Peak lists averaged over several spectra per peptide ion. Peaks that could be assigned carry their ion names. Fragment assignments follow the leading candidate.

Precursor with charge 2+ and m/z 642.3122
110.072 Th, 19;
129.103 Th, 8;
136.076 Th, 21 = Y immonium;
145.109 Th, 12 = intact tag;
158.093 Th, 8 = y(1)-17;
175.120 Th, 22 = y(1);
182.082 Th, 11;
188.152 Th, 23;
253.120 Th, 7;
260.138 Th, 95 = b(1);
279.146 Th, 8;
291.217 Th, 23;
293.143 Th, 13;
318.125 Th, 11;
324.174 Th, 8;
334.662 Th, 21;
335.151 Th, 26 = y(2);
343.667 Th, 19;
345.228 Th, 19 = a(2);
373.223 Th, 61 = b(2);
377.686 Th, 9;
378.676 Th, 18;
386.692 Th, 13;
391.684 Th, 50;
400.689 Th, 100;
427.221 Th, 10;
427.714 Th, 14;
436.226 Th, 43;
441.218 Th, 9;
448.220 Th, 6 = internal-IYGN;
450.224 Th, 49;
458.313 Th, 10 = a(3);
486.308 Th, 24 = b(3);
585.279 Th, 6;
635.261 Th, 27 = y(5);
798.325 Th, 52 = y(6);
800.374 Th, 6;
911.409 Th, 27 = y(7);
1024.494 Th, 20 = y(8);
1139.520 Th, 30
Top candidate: (+144.10)-DIIYGNEC(+57.02)R (0.99)
Elemental formula: C51[13C]3H86N15[15N]O18S
Calculated monoisotopic mass: 1282.6098 Da
Bond coverage: 6 of 8

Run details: Material from Plasmodium falciparum was analysed. Fragmentation mode: HCD.